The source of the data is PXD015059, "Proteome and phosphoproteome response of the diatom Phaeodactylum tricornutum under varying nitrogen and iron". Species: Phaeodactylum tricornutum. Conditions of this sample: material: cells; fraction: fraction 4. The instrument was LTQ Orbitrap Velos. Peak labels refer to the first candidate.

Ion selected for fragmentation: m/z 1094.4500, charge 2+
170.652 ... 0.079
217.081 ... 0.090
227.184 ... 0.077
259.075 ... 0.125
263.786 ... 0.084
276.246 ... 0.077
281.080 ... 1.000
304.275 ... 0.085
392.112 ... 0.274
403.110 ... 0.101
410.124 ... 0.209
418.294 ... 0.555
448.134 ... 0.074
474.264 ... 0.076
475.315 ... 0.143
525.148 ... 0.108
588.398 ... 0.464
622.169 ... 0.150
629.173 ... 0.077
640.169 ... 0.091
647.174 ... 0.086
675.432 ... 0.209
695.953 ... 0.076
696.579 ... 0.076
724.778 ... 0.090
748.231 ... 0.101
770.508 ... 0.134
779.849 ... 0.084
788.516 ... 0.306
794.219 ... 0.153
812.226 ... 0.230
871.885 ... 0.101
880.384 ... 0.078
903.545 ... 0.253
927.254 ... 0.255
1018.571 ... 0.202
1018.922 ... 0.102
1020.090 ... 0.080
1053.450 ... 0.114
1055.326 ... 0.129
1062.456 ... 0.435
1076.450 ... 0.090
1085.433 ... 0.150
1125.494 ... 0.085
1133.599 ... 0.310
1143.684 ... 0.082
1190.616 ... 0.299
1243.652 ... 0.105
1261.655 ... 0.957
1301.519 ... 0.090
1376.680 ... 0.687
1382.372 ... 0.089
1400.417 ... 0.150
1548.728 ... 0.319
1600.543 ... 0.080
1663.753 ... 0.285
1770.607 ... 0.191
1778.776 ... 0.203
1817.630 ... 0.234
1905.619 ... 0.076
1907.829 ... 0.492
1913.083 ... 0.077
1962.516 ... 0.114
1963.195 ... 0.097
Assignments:
  217.081 y(2)-CH4SO
  281.080 y(2)
  392.112 y(3)-H2O
  403.110 int(DDDG)
  410.124 y(3)
  418.294 b(1)
  475.315 b(2)
  525.148 y(4)
  588.398 b(3)
  622.169 y(5)-H2O
  640.169 y(5)
  675.432 b(4)
  748.231 y(7)-CH4SO
  770.508 b(5)-H2O
  788.516 b(5)
  794.219 y(7)-H2O
  812.226 y(7)
  903.545 b(6)
  927.254 y(8)
  1018.571 b(7)
  1055.326 y(10)
  1062.456 precursor-CH4SO++
  1085.433 precursor-H2O++
  1133.599 b(8)
  1190.616 b(9)
  1243.652 b(10)-H2O
  1261.655 b(10)
  1376.680 b(11)
  1382.372 y(13)-H2O
  1548.728 b(13)
  1663.753 b(14)
  1770.607 y(17)
  1778.776 b(15)
  1907.829 b(16)
Putative IDs:
* (itraq8)-LGLSIDDDGADGDDDEM(ox)D (very strong, 99%)
Modified residues: an iTRAQ 8-plex tag on the N-terminus and oxidation on M17 | Elemental formula: C79[13C]7H134N21[15N]O42S | Monoisotopic mass: 2186.8952 Da | Precursor mass error: -4.4 ppm | Intensity explained: 77% | Backbone bonds with an ion: 15 of 17 | Neutral mass: 2186.885 Da | Residues whose order the peaks leave open: G12-D13, M17-D18